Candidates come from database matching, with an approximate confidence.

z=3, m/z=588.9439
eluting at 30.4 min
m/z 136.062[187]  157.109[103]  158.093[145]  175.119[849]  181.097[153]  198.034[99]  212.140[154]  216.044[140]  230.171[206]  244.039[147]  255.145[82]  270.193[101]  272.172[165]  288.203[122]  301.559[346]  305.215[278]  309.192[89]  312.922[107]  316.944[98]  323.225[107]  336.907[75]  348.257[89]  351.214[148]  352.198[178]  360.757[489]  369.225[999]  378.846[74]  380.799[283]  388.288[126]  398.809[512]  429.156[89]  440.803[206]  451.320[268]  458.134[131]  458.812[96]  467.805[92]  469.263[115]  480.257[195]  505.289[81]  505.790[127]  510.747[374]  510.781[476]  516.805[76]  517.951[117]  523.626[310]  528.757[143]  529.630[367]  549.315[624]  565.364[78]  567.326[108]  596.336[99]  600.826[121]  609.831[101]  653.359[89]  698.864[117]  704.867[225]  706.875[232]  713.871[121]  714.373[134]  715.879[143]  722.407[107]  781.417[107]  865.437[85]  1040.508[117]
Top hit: [TMTpro]-GFSGQRT[Phospho]PT[Phospho]PPR
Match probability: 99%
Theoretical neutral mass: 1763.8082 Da; Explained intensity: 36%; Bonds covered: 7 of 11; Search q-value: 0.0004; Protein match: Rootletin (Crocc, Q8CJ40); Stretches of unproven order: G1-S3, T7-T9
Assignments:
369.225 y3
175.119 y1
549.315 y5-H3PO4
510.781 b7-H3PO4(2+)
305.215 intact tag
352.198 y3-NH3
272.172 y2
351.214 y3-H2O
158.093 y1-NH3
469.263 b6(2+)
781.417 b5
157.109 y1-H2O
596.336 b3
653.359 b4
255.145 y2-NH3

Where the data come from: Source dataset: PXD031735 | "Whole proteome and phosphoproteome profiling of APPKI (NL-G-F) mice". Sample organism: Mus musculus. The sample: material: brain. Protease used: trypsin. Run on Q Exactive HF, fragmented with HCD.